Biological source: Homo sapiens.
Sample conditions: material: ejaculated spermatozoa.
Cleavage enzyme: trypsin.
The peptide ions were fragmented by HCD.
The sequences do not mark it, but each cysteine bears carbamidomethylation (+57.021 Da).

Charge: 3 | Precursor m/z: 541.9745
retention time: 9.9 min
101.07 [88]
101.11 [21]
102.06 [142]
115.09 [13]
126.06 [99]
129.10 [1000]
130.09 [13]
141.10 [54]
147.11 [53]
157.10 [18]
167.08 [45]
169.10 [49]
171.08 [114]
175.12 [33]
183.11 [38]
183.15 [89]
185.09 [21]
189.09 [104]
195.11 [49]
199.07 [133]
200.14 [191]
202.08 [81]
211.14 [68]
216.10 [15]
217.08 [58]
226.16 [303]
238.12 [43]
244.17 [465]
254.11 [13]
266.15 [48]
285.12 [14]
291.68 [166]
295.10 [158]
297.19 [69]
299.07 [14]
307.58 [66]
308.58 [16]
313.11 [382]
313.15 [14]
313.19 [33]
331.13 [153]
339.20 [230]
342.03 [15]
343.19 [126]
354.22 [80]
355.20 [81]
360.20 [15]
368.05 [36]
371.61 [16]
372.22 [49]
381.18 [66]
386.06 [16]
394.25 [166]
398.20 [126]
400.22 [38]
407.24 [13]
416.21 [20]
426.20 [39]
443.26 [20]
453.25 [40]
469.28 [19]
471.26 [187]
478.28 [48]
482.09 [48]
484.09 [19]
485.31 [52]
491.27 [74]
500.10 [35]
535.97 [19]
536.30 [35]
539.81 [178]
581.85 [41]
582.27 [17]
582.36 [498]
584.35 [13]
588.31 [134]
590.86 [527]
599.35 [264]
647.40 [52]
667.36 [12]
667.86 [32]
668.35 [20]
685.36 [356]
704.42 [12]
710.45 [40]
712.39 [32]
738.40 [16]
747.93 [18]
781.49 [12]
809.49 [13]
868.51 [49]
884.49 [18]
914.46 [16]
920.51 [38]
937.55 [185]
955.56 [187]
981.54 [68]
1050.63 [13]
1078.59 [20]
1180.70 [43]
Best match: ESNIPKSSAKPIQPK [99%]
Modifications: none
Elemental formula: C71H122N20O23
Calculated mass: 1622.8992 Da
Intensity explained: 69%
From protein: Thioredoxin domain-containing protein 2 (TXNDC2, Q86VQ3)
Residues: 146-160
Order not shown by the fragments: P5-K6
Ion assignments: 147.11 (y1), 244.17 (y2), 372.22 (y3), 485.31 (y4), 582.36 (y5), 291.68 (y5 2+), 710.45 (y6), 781.49 (y7), 955.56 (y9), 478.28 (y9 2+), 1180.70 (y11), 590.86 (y11 2+), 647.40 (y12 2+), 704.42 (y13 2+), 747.93 (y14 2+), 217.08 (b2), 331.13 (b3), 914.46 (b9), 129.10 (y1-H2O), 130.09 (y1-NH3), 226.16 (y2-H2O), 354.22 (y3-H2O), 355.20 (y3-NH3), 937.55 (y9-H2O), 469.28 (y9-H2O 2+), 581.85 (y11-H2O 2+), 199.07 (b2-H2O), 313.11 (b3-H2O), 426.20 (b4-H2O), 102.06 (a1), 189.09 (a2), 535.97 (precursor-H2O 3+), 183.15 (int IP-CO), 200.14 (int AK), 202.08 (int SN), 211.14 (int IP), 297.19 (int AKP), 313.19 (int PKS), 339.20 (int PIQ), 400.22 (int PKSS), 471.26 (int PKSSA), 599.35 (int PKSSAK), 101.07 (immonium Q), 101.11 (immonium K), 536.30 (precursor-H2O 3+ 13C)